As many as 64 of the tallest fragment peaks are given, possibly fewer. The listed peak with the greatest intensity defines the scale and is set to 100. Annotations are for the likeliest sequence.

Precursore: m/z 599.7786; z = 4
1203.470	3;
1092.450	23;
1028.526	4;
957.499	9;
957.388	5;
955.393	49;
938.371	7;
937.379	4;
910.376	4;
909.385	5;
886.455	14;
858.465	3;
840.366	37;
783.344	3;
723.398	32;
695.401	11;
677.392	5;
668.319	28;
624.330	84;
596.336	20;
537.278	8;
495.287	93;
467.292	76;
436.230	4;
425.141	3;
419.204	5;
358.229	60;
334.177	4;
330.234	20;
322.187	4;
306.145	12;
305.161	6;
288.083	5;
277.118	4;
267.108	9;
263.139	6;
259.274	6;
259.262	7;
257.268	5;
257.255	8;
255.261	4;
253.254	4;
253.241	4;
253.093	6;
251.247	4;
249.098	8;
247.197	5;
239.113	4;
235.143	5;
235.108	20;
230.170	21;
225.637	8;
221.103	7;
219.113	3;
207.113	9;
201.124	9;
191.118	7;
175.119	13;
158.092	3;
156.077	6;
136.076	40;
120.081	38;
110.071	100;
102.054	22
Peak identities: {"102.054": "E immonium", "110.071": "H immonium", "120.081": "F immonium", "136.076": "Y immonium", "158.092": "y1-NH3", "175.119": "y1", "191.118": "internal AF-CO", "207.113": "internal YA-CO", "219.113": "internal AF", "230.170": "whole tag", "235.108": "internal YA", "235.143": "internal VY-CO", "239.113": "internal HE-CO", "249.098": "internal HE-H2O", "253.093": "internal HN(+0.98)", "263.139": "internal VY", "267.108": "internal HE", "277.118": "internal FE", "288.083": "internal N(+0.98)GD", "305.161": "y2-NH3", "306.145": "internal YAA", "322.187": "y2", "330.234": "a1", "334.177": "internal VYA", "358.229": "b1", "419.204": "y3-NH3", "425.141": "internal HN(+0.98)GD", "436.230": "y3", "467.292": "a2", "495.287": "b2", "537.278": "y4", "596.336": "a3", "624.330": "b3", "668.319": "y5", "695.401": "a4", "723.398": "b4", "783.344": "y6", "840.366": "y7", "858.465": "a5", "886.455": "b5", "937.379": "y8-H2O", "938.371": "y8-NH3", "955.393": "y8", "957.499": "b6", "1092.450": "y9"}
Candidate: (+229.16)-QHEVYAAFEHN(+0.98)GDMTNFR - 99%
Molecular formula: C102[13C]4H151N28[15N]O33S; Calculated mass: 2395.0854 Da; Precursor error: -0.1 ppm; Share of listed intensity explained: 90%; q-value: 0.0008; From protein: Vitellinogen open beta-sheet domain-containing protein (MGAL_10B011716, A0A8B6HL13); Precursor neutral mass: 2395.085 Da

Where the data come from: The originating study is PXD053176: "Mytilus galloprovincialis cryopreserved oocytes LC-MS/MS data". Sample species: Mytilus galloprovincialis. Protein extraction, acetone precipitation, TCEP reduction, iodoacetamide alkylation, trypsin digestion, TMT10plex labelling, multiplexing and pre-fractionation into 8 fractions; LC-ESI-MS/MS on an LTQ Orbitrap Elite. Sample conditions: material: oocytes; multiplexed conditions: seawater control, DMSO 1.5 M, ethylene glycol 1.5 M, each cryoprotectant with flash freezing or monitored slow freezing; fraction: 3. Proteolysis was carried out with trypsin. Tandem mass spectra were obtained on LTQ Orbitrap Elite.